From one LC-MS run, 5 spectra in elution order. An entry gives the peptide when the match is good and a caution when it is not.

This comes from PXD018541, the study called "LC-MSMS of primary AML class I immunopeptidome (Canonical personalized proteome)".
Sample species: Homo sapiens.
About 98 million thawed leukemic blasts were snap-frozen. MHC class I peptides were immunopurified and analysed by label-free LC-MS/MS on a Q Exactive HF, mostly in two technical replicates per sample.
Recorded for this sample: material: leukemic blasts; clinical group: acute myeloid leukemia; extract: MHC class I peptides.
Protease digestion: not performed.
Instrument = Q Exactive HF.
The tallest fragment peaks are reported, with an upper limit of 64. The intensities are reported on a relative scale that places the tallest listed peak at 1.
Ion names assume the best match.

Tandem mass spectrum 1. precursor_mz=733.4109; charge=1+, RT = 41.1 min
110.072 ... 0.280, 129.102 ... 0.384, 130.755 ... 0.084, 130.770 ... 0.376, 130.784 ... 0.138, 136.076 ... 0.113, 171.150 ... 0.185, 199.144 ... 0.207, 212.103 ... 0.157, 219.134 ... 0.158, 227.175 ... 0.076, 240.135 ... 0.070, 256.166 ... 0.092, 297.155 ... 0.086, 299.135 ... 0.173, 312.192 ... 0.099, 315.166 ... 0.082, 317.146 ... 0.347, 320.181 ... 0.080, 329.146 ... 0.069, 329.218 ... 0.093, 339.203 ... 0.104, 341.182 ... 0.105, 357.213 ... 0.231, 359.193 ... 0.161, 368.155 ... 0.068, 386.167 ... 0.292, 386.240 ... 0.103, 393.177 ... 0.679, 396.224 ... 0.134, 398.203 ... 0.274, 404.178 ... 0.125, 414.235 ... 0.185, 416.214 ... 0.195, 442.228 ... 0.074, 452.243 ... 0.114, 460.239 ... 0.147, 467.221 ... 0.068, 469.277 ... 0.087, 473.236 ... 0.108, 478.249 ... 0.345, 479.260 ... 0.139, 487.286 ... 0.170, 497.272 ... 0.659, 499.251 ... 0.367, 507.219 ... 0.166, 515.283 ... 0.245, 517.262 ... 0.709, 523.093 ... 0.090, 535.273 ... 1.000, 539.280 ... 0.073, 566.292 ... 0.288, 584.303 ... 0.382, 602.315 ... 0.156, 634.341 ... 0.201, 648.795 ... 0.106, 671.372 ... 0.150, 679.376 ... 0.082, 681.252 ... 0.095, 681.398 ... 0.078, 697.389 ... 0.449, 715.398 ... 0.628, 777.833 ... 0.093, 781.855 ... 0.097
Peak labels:
a2	171.15
b2	199.14
y2	219.13
b3	256.17
internal-VGTG	315.17
internal-GTGT	317.15
y3	320.18
a4	329.22
b4-18	339.20
b4	357.21
y4-18	359.19
a5	386.24
b5-18	396.22
b5	414.24
y5-18	460.24
y5	478.25
a6	487.29
b6-18	497.27
b6	515.28
y6-18	517.26
y6	535.27
b7-18	584.30
b7	602.32
y7	634.34
prec-18	715.40
Sequences that fit: {"VVGTGTSL": 0.98}
Modified residues: none
Theoretical neutral mass: 732.4018 Da
Organism: Homo sapiens
Neutral mass: 732.404 Da

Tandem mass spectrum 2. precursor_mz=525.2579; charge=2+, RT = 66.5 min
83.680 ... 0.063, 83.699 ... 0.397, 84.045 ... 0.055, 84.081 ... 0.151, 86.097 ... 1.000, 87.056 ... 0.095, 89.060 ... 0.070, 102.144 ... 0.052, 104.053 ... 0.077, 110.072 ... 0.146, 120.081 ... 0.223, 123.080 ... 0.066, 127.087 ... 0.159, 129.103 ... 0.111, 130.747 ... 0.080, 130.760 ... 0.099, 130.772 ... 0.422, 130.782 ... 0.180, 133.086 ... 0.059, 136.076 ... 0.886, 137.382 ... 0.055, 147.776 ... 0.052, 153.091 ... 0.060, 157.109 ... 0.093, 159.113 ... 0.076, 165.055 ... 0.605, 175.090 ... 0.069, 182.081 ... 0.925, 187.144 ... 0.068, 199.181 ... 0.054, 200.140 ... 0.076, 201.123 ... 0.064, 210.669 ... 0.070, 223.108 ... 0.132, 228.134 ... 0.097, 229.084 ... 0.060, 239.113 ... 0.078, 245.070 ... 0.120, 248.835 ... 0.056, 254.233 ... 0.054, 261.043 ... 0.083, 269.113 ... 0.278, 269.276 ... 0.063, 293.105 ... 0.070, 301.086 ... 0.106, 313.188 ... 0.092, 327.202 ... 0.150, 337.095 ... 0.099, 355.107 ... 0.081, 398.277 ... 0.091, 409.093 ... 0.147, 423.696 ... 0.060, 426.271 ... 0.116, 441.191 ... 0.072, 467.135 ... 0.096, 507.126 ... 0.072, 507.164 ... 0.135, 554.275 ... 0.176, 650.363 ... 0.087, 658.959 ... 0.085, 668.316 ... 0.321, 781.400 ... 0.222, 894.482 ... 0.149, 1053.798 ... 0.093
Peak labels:
Imm-L/I	86.10
Imm-N	87.06
Imm-M	104.05
Imm-H	110.07
Imm-Y	136.08
a2	175.09
y1	182.08
internal-LN-28	200.14
internal-LS	201.12
internal-LN	228.13
internal-TH	239.11
y2	269.11
b4	441.19
b5	554.28
b6	668.32
b7	781.40
Sequences that fit: {"AMTHLNLSY": 0.95}
Modified residues: none
Theoretical neutral mass: 1048.5012 Da
Organism: Homo sapiens
Neutral mass: 1048.501 Da

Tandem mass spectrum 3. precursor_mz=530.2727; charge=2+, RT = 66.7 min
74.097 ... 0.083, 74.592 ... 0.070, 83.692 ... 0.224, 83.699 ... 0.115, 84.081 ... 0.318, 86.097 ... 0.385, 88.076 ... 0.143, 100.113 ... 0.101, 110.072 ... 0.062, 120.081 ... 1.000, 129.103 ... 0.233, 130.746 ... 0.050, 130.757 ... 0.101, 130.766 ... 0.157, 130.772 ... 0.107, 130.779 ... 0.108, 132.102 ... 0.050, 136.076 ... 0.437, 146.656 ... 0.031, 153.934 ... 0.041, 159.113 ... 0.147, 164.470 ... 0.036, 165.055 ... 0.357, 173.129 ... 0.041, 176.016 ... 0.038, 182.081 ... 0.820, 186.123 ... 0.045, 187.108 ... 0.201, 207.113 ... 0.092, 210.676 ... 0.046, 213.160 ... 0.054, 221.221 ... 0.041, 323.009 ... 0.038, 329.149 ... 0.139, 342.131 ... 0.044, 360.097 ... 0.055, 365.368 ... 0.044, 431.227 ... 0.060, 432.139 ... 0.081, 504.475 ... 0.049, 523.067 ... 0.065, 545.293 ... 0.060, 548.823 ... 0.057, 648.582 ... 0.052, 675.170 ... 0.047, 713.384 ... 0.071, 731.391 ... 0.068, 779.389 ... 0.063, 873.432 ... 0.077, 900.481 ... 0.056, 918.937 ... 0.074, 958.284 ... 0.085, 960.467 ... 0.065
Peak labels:
Imm-K-17	84.08
Imm-L/I	86.10
Imm-F	120.08
Imm-Y	136.08
a2	159.11
y1	182.08
b2	187.11
y2	329.15
b7-18	713.38
b7	731.39
y7	873.43
y8	960.47
Sequences that fit: {"VSDKTLSFY": 0.80}
Neutral mass: 1058.531 Da

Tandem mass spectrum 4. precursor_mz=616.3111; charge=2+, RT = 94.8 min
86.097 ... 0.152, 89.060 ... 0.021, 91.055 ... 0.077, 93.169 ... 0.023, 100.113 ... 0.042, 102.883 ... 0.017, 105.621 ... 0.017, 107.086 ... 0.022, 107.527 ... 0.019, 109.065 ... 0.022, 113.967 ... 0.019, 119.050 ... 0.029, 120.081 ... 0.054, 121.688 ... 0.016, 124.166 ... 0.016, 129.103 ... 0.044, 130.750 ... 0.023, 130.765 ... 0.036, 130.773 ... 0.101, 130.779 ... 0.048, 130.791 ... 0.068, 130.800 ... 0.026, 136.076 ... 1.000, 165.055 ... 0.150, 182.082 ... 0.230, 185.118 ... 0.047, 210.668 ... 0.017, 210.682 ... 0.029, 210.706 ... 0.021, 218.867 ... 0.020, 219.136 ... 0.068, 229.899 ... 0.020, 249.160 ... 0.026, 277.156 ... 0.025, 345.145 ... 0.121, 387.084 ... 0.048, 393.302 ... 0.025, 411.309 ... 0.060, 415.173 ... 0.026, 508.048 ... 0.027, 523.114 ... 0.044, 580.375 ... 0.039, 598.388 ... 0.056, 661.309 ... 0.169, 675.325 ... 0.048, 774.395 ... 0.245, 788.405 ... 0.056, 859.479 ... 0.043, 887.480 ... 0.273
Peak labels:
Imm-L/I	86.10
Imm-F	120.08
Imm-Y	136.08
y1	182.08
internal-LY-28	249.16
internal-LY	277.16
y2	345.15
internal-YNH	415.17
b5	661.31
b6	774.40
a7	859.48
b7	887.48
Sequences that fit: {"VYNHFLLYY": 0.85}
Modified residues: none
Theoretical neutral mass: 1230.6073 Da
Organism: Homo sapiens
Neutral mass: 1230.608 Da

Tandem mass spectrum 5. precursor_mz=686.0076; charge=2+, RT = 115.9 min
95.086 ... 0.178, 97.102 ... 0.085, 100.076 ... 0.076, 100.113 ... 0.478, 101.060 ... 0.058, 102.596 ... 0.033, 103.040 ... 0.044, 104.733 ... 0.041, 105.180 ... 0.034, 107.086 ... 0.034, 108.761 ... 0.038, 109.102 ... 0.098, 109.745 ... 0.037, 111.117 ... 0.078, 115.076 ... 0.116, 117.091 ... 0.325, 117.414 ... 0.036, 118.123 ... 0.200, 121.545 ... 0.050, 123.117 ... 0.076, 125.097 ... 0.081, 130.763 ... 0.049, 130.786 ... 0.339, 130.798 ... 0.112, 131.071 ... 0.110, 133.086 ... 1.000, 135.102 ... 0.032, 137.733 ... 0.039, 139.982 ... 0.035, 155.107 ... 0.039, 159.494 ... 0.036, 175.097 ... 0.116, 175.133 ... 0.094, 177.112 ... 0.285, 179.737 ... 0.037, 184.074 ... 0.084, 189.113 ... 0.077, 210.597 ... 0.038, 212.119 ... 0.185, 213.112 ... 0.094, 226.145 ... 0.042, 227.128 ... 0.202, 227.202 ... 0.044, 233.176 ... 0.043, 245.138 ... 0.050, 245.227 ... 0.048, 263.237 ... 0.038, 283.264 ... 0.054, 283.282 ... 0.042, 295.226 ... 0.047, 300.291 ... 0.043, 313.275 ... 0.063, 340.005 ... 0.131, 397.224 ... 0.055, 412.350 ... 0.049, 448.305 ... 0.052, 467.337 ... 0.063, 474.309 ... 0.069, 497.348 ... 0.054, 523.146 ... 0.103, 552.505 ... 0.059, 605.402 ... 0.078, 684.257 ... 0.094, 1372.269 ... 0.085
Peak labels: no assignments
Sequences that fit: none found
Neutral mass: 1370.001 Da